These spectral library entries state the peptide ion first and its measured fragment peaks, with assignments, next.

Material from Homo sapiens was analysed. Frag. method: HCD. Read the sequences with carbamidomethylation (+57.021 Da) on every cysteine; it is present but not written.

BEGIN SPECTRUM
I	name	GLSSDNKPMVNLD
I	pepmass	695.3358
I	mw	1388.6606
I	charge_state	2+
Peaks
129.102 = 21,
143.118 = 100 [a2+],
171.112 = 49 [b2+],
183.112 = 7,
200.139 = 61 [internal-NL-CO],
214.118 = 15 [internal-VN],
226.118 = 6,
228.133 = 40 [internal-NL],
229.100 = 17 [internal-PM],
240.133 = 11 [b3-H2O+],
247.128 = 56 [y2+],
258.144 = 17 [b3+],
327.165 = 11 [b4-H2O+],
328.168 = 16 [internal-PMV],
344.145 = 6 [y3-NH3+],
361.171 = 12 [y3+],
404.138 = 7 [internal-SSDN],
442.205 = 14,
488.217 = 6,
555.292 = 13 [internal-PMVNL],
563.268 = 12 [b11-H2O++],
570.305 = 13,
572.278 = 11 [b11++],
671.301 = 21 [y6-NH3+],
685.326 = 14,
688.331 = 22 [y6+],
702.339 = 13 [b7+],
760.327 = 11,
772.354 = 9,
859.393 = 26,
886.399 = 11,
913.421 = 12,
930.444 = 27,
973.436 = 25,
1012.483 = 14 [b10-NH3+],
1029.503 = 43 [b10+],
1126.515 = 6 [b11-NH3+],
1132.526 = 11 [y10+],
1143.542 = 39 [b11+],
1219.555 = 17 [y11+]
END SPECTRUM
Conf.: near certain

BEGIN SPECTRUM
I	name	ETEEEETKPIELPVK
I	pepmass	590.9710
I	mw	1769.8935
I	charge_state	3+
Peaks
120.081 = 12,
129.102 = 77 [y1-H2O+],
130.086 = 17 [y1-NH3+],
140.070 = 36,
143.117 = 11,
147.112 = 32 [y1+],
167.081 = 13,
183.149 = 13,
185.091 = 36,
195.076 = 22,
203.102 = 14 [a2+],
213.087 = 38 [b2-H2O+],
230.149 = 19 [internal-TK],
231.096 = 20 [b2+],
241.081 = 35 [internal-EE-H2O],
259.091 = 28 [internal-EE],
324.118 = 17,
340.187 = 9 [internal-PIE],
342.129 = 17 [b3-H2O+],
343.232 = 49 [y3+],
370.125 = 12,
398.252 = 21 [y7++],
453.267 = 11 [internal-PIEL],
456.316 = 24 [y4+],
568.340 = 16,
572.840 = 15,
573.349 = 11,
581.844 = 43,
585.360 = 20 [y5+],
632.859 = 16 [y11-H2O++],
636.369 = 11,
641.864 = 23 [y11++],
697.382 = 20 [y12-H2O++],
706.384 = 23 [y12++],
752.895 = 14,
761.900 = 11 [y13-H2O++],
762.404 = 17 [y13-H2O++ 13C],
767.365 = 11,
770.902 = 19 [y13++],
795.495 = 100 [y7+]
END SPECTRUM
Conf.: near certain

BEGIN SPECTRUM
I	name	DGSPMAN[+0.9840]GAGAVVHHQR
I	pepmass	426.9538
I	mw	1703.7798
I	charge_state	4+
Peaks
110.072 = 16 [imm. H],
115.087 = 7,
129.103 = 19,
136.077 = 26,
145.061 = 7 [a2+],
153.103 = 14,
173.056 = 19 [b2+],
175.119 = 18 [y1+],
183.113 = 18,
187.072 = 7 [internal-AN[+0.9840]],
201.106 = 14 [internal-PM-CO],
228.135 = 16 [internal-GAV],
229.101 = 13 [internal-PM],
244.093 = 6 [internal-AN[+0.9840]G],
260.088 = 13 [b3+],
269.126 = 7,
289.152 = 34 [y4++],
300.138 = 7 [internal-PMA],
303.178 = 17 [y2+],
338.687 = 19 [y5++],
357.141 = 8 [b4+],
388.220 = 37 [y6++],
415.165 = 6 [internal-PMAN[+0.9840]],
423.739 = 14 [y7++],
440.237 = 55 [y3+],
452.251 = 100 [y8++],
487.771 = 17 [y9++],
488.183 = 16 [b5+],
512.262 = 7,
516.282 = 28 [y10++],
526.301 = 16,
550.300 = 6,
573.795 = 19 [y11++],
577.298 = 71 [y4+],
609.313 = 19 [y12++],
625.342 = 13,
647.355 = 7,
676.366 = 57 [y5+],
775.434 = 8 [y6+],
903.494 = 6 [y8+]
END SPECTRUM
Conf.: near certain

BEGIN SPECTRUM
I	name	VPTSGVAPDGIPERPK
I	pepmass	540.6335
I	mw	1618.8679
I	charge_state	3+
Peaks
129.103 = 3 [y1-H2O+],
169.135 = 3 [a2+],
175.120 = 3,
197.129 = 3 [b2+],
213.088 = 7 [internal-PD],
270.110 = 8 [internal-PDG],
272.173 = 24,
284.011 = 4,
313.686 = 38 [y5++],
337.189 = 4,
355.200 = 4,
383.205 = 7 [internal-PER],
383.659 = 4,
400.268 = 3 [y3+],
414.240 = 3 [a5+],
442.232 = 6 [b5+],
476.698 = 15,
495.258 = 3,
498.269 = 9,
504.779 = 5 [y9++],
507.611 = 4 [y15+++],
513.266 = 10 [internal-PTSGVA],
529.313 = 6 [y4+],
531.741 = 4,
532.237 = 5,
609.345 = 3 [y5-NH3+],
612.338 = 13 [b7+],
626.366 = 100 [y5+],
652.286 = 4,
662.362 = 3,
667.782 = 9,
668.274 = 3,
712.387 = 4 [y14++],
782.370 = 6,
796.475 = 5 [y7+],
853.323 = 5,
863.429 = 3 [b10-H2O+],
881.441 = 22 [b10+],
952.391 = 3,
1008.550 = 6 [y9+]
END SPECTRUM
Conf.: near certain

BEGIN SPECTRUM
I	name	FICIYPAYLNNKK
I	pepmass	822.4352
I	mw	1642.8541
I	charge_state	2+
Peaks
120.081 = 20 [imm. F],
129.102 = 7 [y1-H2O+],
133.043 = 21 [imm. C(cam)],
136.076 = 10 [imm. Y],
166.061 = 12,
209.103 = 28,
230.081 = 14,
233.165 = 42 [a2+],
246.127 = 31 [internal-IC-CO],
261.160 = 21 [b2+],
274.122 = 31 [internal-IC],
311.106 = 9,
322.187 = 21,
330.181 = 27,
373.209 = 18,
393.224 = 8,
394.171 = 7,
421.190 = 72 [b3+],
432.245 = 10,
437.185 = 13 [internal-CIY],
443.266 = 12,
503.295 = 13 [y4+],
534.280 = 11 [b4+],
616.380 = 10 [y5+],
692.857 = 7,
709.302 = 14,
779.443 = 8 [y6+],
801.424 = 10,
930.508 = 14 [y8-NH3+],
947.530 = 100 [y8+],
999.537 = 43,
1009.464 = 8,
1093.572 = 10 [y9-NH3+],
1110.592 = 59 [y9+],
1138.499 = 10,
1223.666 = 14 [y10+],
1251.588 = 8,
1322.621 = 13,
1383.718 = 19 [y11+],
1435.695 = 15
END SPECTRUM
Conf.: near certain